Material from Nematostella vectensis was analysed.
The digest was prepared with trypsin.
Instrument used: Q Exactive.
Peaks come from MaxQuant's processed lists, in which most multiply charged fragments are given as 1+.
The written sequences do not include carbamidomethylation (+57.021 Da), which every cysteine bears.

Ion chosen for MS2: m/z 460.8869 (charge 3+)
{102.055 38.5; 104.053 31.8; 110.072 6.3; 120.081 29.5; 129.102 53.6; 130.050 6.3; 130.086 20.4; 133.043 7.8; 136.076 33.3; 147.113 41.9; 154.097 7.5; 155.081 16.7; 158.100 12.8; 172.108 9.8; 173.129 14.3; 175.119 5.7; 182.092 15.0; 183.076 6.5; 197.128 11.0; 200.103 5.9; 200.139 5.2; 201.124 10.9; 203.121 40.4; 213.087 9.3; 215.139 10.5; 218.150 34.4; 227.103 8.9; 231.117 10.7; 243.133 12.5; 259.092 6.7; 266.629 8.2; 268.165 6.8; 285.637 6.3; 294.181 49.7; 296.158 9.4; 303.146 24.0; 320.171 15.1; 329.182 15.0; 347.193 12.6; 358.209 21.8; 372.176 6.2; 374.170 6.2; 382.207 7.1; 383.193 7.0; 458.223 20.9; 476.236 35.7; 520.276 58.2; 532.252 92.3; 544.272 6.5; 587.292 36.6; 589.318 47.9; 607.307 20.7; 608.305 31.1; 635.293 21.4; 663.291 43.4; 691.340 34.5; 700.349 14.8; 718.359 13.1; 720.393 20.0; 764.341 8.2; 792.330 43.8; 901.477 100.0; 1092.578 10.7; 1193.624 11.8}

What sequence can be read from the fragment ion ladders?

Precursor m/z 460.8869 at 3+ works out to 1379.639 Da neutral mass.

Reading from the C-terminal end, the y series starts at water plus a proton (19.018):
y1 147.113: +128.095 = K
y2 218.150: +71.037 = A
y3 347.193: +129.043 = E
y4 476.236: +129.043 = E
y5 589.318: +113.082 = L/I
y6 718.359: +129.041 = E
How far from the last y ion to MH+? 662.29 = an open gap

The b series is read from the N-terminus and starts from a proton (1.007):
b2 320.171: +319.164 = a gap (could be R + Y, in either order)
b4 532.252: +212.081 = a gap (could be D + P, in either order)
b5 663.291: +131.039 = M
b6 792.330: +129.039 = E

Putting the steps together: {319.164}{212.081}MELEEAK. This is not a full sequence. Leu and Ile weigh the same, so both are written L.

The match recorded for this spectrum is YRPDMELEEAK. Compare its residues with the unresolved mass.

YR accounts for the 319.164 gap (calc. 319.164).
PD accounts for the 212.081 gap (calc. 212.080).
Whole peptide: calculated 1379.639 Da, measured 1379.639.

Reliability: 99%
Peak assignments:
532.252 → b4
129.102 → y1-H2O
589.318 → y5
792.330 → b6
663.291 → b5
147.113 → y1
102.055 → immonium E
476.236 → y4
218.150 → y2
136.076 → immonium Y
104.053 → immonium M
303.146 → b2-NH3
635.293 → a5
458.223 → y4-H2O
130.086 → y1-NH3
320.171 → b2
329.182 → y3-H2O
700.349 → y6-H2O
718.359 → y6
347.193 → y3
243.133 → int. EL
201.124 → y2-NH3
215.139 → int. EL-CO
213.087 → int. PD
764.341 → a6
266.629 → b4++
259.092 → int. EE
372.176 → int. ELE
200.139 → y2-H2O